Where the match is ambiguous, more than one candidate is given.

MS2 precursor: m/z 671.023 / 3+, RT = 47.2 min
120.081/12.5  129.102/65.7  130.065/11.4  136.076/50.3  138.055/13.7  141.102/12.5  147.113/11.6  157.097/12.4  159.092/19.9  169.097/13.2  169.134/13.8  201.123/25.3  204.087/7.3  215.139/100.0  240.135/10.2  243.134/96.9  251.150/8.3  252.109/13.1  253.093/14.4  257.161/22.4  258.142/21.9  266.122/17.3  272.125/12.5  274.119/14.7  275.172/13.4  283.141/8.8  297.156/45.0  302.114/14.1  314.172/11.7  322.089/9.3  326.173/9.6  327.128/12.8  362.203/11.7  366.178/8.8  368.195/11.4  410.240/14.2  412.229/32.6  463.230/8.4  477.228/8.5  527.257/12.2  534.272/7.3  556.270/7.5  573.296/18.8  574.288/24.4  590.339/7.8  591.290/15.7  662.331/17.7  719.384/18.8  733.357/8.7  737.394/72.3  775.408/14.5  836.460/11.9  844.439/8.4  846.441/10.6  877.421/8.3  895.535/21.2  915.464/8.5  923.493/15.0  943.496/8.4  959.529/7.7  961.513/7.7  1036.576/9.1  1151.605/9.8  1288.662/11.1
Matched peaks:
y1+ +K 147.113
y2+ +Q 275.172
y3+ +H 412.229
y4+ +D 527.257
y6+ +PL 737.394
y7+ +V 836.460
y8+ +S 923.493
y9+ +I 1036.576
y10+ +D 1151.605
y11+ +H 1288.662
b2+ +IE 243.134
b3+ +A 314.172
y1-H2O+ 129.102
y2-H2O+ 257.161
y2-NH3+ 258.142
y6-H2O+ 719.384
a2+ 215.139
int APA 240.135
int PAQ 297.156
int PLD 326.173
int LHD 366.178
int APAQ 368.195
int PAQL 410.240
int PLDH 463.230
int PLDHQ 591.290
Likeliest peptide: IEAPAQLHDISVPLDHQK
Est. probability: 99%
Could also be: -
Mods: none
Chemical formula: C89H143N25O28
Theoretical neutral mass: 2010.0534 Da
Backbone bonds with an ion: 12 of 17
Observed mass: 2010.047 Da
Peptide ends: one end was not made by the enzyme
Stretches of unproven order: I1-E2, P4-L7, P13-L14

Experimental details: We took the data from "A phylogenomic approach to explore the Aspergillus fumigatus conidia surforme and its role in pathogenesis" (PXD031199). Trypsin shaving of 1e9 conidia for 5 min at 37 C, filtered, acidified, dried; nanoLC (C18, 90 min gradient) on Q Exactive HF, Top15 DDA, positive mode. Experimental condition: material: conidial surface peptides (trypsin shaving); medium: potato dextrose agar. Proteins were proteolysed with trypsin. MS instrument: Q Exactive HF.